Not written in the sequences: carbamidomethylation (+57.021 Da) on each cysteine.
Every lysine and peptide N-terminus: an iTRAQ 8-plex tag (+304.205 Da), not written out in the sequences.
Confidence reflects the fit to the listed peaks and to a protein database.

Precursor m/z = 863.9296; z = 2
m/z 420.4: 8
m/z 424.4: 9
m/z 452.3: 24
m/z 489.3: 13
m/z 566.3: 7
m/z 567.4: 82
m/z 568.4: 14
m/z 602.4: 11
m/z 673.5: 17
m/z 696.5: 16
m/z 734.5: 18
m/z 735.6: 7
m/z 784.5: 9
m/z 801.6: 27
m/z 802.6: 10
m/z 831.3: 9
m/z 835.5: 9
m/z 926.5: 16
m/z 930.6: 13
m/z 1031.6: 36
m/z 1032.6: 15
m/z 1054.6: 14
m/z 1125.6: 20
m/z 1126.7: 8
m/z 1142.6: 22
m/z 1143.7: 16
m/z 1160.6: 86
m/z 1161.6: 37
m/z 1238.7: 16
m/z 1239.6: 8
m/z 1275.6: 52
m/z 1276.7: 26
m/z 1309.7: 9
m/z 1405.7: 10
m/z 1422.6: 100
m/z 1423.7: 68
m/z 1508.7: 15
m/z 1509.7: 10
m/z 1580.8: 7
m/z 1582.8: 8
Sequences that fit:
1. FDETEQALANER: high, 99%
Modified residues: only the fixed ones
Monoisotopic mass: 1725.8476 Da
Mass error: -1.7 ppm
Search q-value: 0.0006
Source protein: Probable ATP-dependent RNA helicase DDX46 (Ddx46, Q62780)
Position in protein: 780-791
Order taken from the database: N10-R12
Ion assignments:
m/z 420.4: 8 <?>
m/z 424.4: 9 <a1>
m/z 452.3: 24 <b1>
m/z 489.3: 13 <y4>
m/z 566.3: 7 <?>
m/z 567.4: 82 <b2>
m/z 568.4: 14 <b2+i>
m/z 602.4: 11 <y5>
m/z 673.5: 17 <y6>
m/z 696.5: 16 <b3>
m/z 734.5: 18 <?>
m/z 735.6: 7 <?>
m/z 784.5: 9 <y7-NH3>
m/z 801.6: 27 <y7>
m/z 802.6: 10 <y7+i>
m/z 831.3: 9 <?>
m/z 835.5: 9 <?>
m/z 926.5: 16 <b5>
m/z 930.6: 13 <y8>
m/z 1031.6: 36 <y9>
m/z 1032.6: 15 <y9+i>
m/z 1054.6: 14 <b6>
m/z 1125.6: 20 <b7>
m/z 1126.7: 8 <b7+i>
m/z 1142.6: 22 <y10-H2O>
m/z 1143.7: 16 <y10-H2O+i>
m/z 1160.6: 86 <y10>
m/z 1161.6: 37 <y10+i>
m/z 1238.7: 16 <b8>
m/z 1239.6: 8 <b8+i>
m/z 1275.6: 52 <y11>
m/z 1276.7: 26 <y11+i>
m/z 1309.7: 9 <b9>
m/z 1405.7: 10 <b10-H2O>
m/z 1422.6: 100 <?>
m/z 1423.7: 68 <?>
m/z 1508.7: 15 <?>
m/z 1509.7: 10 <?>
m/z 1580.8: 7 <?>
m/z 1582.8: 8 <?>

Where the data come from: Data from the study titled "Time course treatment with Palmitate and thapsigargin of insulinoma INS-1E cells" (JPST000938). Source species: Rattus rattus. Experimental condition: material: INS-1E insulinoma cells; strain: INS-1E. The digesting enzyme was trypsin. Fragmentation: CID; instrument: LTQ Orbitrap Velos. Fragments were measured at unit resolution, so match them within 0.5 m/z.